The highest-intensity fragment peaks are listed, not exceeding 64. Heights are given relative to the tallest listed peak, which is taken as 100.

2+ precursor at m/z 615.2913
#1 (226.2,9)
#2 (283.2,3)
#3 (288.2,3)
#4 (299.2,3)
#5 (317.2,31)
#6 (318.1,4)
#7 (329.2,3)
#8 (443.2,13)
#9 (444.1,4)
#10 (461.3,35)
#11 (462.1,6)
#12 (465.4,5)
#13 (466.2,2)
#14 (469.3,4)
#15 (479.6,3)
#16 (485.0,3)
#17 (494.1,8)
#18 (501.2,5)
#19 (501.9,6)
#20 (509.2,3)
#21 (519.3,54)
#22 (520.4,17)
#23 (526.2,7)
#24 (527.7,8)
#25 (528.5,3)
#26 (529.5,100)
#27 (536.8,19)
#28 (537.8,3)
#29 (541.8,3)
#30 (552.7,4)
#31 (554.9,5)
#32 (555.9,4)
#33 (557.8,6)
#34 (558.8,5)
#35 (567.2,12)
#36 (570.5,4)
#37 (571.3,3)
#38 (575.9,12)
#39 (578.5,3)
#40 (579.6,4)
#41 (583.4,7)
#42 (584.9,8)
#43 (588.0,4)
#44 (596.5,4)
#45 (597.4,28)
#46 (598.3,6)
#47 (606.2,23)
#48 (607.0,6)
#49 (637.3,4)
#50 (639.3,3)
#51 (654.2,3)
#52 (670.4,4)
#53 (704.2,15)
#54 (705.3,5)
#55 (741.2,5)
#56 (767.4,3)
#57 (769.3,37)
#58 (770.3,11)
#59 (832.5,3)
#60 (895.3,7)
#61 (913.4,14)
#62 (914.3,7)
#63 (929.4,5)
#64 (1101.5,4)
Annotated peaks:
m/z 317.2: y3
m/z 461.3: y5
m/z 704.2: y8
m/z 832.5: y9
m/z 929.4: y10
m/z 494.1: y11²⁺
m/z 529.5: y12²⁺
m/z 526.2: b6
m/z 583.4: b7
m/z 654.2: b8
m/z 769.3: b9
m/z 913.4: b11
m/z 299.2: y3-H2O
m/z 443.2: y5-H2O
m/z 226.2: b3-H2O
m/z 283.2: b4-H2O
m/z 509.2: b6-NH3
m/z 637.3: b8-NH3
m/z 895.3: b11-H2O
m/z 606.2: prec-H2O²⁺
m/z 462.1: y5+i
m/z 705.3: y8+i
m/z 770.3: b9+i
m/z 914.3: b11+i
Hits:
#1 GDAGPKGADGSP(ox)GK (prob. 0.75)
Measured neutral mass: 1228.568 Da

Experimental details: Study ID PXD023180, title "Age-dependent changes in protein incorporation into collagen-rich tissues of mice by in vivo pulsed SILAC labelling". The sample was sourced from Mus musculus. Proteolysis was carried out with trypsin. Fragmentation = CID. Fragment m/z values are accurate only to about 0.5.